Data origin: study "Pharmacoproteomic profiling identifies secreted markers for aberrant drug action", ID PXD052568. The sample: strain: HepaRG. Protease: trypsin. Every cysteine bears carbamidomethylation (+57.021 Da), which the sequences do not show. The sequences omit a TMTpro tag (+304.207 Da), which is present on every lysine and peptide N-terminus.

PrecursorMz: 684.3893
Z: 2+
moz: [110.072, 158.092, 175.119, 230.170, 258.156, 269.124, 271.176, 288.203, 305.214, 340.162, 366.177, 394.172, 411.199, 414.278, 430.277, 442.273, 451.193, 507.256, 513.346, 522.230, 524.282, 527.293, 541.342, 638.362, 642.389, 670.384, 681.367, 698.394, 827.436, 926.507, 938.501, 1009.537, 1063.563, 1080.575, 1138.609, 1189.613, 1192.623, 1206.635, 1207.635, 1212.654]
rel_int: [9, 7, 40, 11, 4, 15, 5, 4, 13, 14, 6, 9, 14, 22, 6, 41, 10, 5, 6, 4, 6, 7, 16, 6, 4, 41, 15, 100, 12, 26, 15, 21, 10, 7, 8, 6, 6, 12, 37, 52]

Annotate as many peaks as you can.
175.119 y(1); 288.203 y(2); 430.277 y(4); 698.394 y(7); 827.436 y(8); 926.507 y(9); 442.273 b(1); 541.342 b(2); 670.384 b(3); 938.501 b(6); 1009.537 b(7); 1080.575 b(8); 158.092 y(1)-NH3; 271.176 y(2)-NH3; 527.293 y(5)-NH3; 681.367 y(7)-NH3; 414.278 a(1); 513.346 a(2); 642.389 a(3); 269.124 internal-PGN; 340.162 internal-PGNA; 411.199 internal-PGNAA; 524.282 internal-PGNAAI; 110.072 imm H; 305.214 whole tag

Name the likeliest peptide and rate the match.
{"HVEPGNAAIR": "99%"}

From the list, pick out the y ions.
y1, y2, y4, y7, y8 and y9.

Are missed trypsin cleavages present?
There are none.